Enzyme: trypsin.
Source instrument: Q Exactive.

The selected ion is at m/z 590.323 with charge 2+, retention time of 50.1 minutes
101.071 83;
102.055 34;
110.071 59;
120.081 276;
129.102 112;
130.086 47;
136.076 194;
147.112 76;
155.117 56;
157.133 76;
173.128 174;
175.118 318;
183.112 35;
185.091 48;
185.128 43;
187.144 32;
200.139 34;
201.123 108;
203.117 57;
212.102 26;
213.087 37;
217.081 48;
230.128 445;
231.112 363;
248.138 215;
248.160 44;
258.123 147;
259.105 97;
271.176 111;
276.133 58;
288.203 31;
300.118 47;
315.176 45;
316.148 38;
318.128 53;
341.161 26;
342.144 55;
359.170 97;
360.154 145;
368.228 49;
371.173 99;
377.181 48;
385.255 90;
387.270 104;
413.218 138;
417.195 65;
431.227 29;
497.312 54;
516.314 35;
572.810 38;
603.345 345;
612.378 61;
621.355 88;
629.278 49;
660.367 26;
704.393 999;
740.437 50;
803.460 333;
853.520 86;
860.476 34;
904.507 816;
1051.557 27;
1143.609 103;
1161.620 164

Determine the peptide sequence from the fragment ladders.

The precursor sits at m/z 590.323 with charge 2+, so the neutral mass is 1178.631 Da.

Stepping through the y ions from the C-terminus, beginning from water plus a proton (19.018):
y1 175.118: +156.100 = R
y2 288.203: +113.085 = L/I
y3 387.270: +99.067 = V
y4 516.314: +129.044 = E
y5 603.345: +87.031 = S
y6 704.393: +101.048 = T
y7 803.460: +99.067 = V
y8 904.507: +101.047 = T
Gap from the last y ion to MH+: 275.13 = perhaps F + Q, or K + M(+15.99) (order unknown)

b series, N-terminal residue first, counted from a proton (1.007):
b2 276.133: +275.126 = perhaps F + Q, or K + M(+15.99) (order unknown)
b3 377.181: +101.048 = T

Together the steps give (275.126 Da)TVTSEVLR, with each open stretch written as its mass. L is written for L/I.

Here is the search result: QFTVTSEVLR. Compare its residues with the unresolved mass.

Gap 275.126 -> QF (275.127)
Total: 1178.630 Da calculated, 1178.631 Da from the precursor.

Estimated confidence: 0.99
Peak identities:
101.07 → a(1)
102.06 → imm. E
120.08 → imm. F
173.13 → int(TV-CO)
175.12 → y(1)
183.11 → int(TV-H2O)
201.12 → int(TV)
217.08 → int(SE)
248.14 → a(2)
258.12 → b(2)-H2O
259.11 → b(2)-NH3
271.18 → y(2)-NH3
276.13 → b(2)
288.20 → y(2)
300.12 → int(TSE-H2O)
316.15 → int(SEV)
318.13 → int(TSE)
359.17 → b(3)-H2O
360.15 → b(3)-NH3
377.18 → b(3)
387.27 → y(3)
417.20 → int(VTSE)
516.31 → y(4)
603.35 → y(5)
704.39 → y(6)
803.46 → y(7)
904.51 → y(8)